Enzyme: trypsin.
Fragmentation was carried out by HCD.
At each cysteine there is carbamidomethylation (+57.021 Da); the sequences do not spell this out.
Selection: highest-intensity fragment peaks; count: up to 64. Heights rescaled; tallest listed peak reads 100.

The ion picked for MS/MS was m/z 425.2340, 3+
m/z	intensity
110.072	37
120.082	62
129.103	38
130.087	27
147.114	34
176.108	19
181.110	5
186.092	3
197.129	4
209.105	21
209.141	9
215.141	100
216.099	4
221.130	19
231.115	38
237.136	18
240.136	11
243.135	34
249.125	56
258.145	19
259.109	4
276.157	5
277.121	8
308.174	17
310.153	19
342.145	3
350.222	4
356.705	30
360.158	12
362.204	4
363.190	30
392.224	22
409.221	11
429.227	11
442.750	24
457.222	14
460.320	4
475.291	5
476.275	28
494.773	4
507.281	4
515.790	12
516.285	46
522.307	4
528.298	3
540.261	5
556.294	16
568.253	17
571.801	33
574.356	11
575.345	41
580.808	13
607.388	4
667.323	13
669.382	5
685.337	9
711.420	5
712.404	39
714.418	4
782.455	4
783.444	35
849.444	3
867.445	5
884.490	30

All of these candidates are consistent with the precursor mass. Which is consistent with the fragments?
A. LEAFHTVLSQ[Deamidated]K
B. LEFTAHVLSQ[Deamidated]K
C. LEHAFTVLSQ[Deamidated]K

Option B, LEFTAHVLSQ[Deamidated]K. The counts of b and y ions that match are 8 for A, 14 for B and 8 for C.

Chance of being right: 99%
What each peak is:
147.114,y1
276.157,y2
363.190,y3
476.275,y4
575.345,y5
712.404,y6
356.705,y6^2+
783.444,y7
392.224,y7^2+
884.490,y8
442.750,y8^2+
516.285,y9^2+
580.808,y10^2+
243.135,b2
129.103,y1-H2O
130.087,y1-NH3
258.145,y2-H2O
507.281,y9-H2O^2+
571.801,y10-H2O^2+
215.141,a2
181.110,int(AH-CO)
209.105,int(AH)
209.141,int(HV-CO)
221.130,int(FT-CO)
231.115,int(FT-H2O)
237.136,int(HV)
249.125,int(FT)
259.109,int(EF-H2O)
277.121,int(EF)
308.174,int(AHV)
310.153,int(TAH)
350.222,int(HVL)
409.221,int(TAHV)
457.222,int(FTAH)
110.072,H immonium
120.082,F immonium